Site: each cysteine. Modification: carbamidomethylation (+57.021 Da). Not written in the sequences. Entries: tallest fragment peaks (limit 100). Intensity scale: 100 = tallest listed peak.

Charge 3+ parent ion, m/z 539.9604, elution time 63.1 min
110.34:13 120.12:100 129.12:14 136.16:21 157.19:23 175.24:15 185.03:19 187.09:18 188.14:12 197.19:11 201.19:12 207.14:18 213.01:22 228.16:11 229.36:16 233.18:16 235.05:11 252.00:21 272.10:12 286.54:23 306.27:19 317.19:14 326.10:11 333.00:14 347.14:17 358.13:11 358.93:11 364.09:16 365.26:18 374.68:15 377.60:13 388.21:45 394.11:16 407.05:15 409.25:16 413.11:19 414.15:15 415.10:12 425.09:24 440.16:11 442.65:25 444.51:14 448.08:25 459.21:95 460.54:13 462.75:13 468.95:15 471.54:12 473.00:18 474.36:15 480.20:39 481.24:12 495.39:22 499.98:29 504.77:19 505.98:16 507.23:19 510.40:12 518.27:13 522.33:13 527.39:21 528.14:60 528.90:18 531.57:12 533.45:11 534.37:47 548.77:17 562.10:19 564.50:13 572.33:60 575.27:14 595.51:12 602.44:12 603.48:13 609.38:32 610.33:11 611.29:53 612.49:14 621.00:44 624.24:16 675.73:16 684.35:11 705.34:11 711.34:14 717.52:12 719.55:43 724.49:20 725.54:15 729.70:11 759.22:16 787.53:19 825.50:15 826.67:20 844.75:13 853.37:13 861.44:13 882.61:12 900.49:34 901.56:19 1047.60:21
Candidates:
  HNIPFLATLMAHPR (confident)
Modifications: none
Theoretical neutral mass: 1616.8610 Da
Error: -1.0 ppm
Matched intensity: 24%
Peak annotations:
* 120.12 = imm F
* 175.24 = y1
* 252.00 = b2
* 272.10 = y2
* 347.14 = b3-H2O
* 365.26 = b3
* 388.21 = b7-H2O++
* 409.25 = y3
* 480.20 = y4
* 481.24 = y4 isotope
* 534.37 = parent-H2O+++
* 609.38 = b5
* 610.33 = b5 isotope
* 611.29 = y5
* 612.49 = y5 isotope
* 724.49 = y6
* 825.50 = y7

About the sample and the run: Source organism: Methylorubrum extorquens PA1. Sample conditions: strain: PA1; material: bacterial cells; setting: in planta (Arabidopsis thaliana phyllosphere). The proteins were cleaved with trypsin. Run on Orbitrap Fusion, fragmented with HCD. Low-resolution MS/MS; allow 0.5 m/z on fragment masses.